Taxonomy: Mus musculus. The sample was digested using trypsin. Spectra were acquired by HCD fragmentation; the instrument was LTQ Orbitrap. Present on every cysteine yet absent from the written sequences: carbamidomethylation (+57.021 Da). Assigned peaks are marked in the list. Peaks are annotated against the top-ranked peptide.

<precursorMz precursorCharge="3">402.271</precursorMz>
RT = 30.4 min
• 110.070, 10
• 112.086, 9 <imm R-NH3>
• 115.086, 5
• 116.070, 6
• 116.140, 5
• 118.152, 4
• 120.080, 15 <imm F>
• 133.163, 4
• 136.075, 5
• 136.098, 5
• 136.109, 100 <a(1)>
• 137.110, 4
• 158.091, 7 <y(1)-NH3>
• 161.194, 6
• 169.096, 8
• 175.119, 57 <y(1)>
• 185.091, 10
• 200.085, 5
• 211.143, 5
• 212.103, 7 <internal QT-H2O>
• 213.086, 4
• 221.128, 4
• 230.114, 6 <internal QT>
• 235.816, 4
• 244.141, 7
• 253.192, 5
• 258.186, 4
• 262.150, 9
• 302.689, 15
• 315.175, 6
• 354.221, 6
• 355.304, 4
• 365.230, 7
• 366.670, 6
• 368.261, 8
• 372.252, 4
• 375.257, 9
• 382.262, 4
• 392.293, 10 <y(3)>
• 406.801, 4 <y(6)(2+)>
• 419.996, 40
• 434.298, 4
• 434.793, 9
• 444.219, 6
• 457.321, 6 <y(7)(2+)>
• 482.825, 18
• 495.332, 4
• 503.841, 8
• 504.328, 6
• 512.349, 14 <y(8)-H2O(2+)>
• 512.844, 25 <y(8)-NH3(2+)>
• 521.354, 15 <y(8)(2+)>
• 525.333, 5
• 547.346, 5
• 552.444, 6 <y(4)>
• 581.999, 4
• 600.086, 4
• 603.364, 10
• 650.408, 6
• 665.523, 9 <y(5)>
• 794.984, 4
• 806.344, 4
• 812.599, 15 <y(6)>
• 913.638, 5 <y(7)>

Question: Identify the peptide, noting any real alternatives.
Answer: [+32.0564]-MQTFLK[+32.0564]GK[+32.0564]R
ID confidence: fairly confident
Not ruled out: none

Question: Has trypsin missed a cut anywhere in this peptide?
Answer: Zero missed sites.

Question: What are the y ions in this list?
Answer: y1, y3, y4, y5, y6, y7 and y8.

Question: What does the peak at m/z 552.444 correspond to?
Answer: The peak at m/z 552.444 belongs to y(4), i.e. the last 4 residues (KGKR), charge 1+.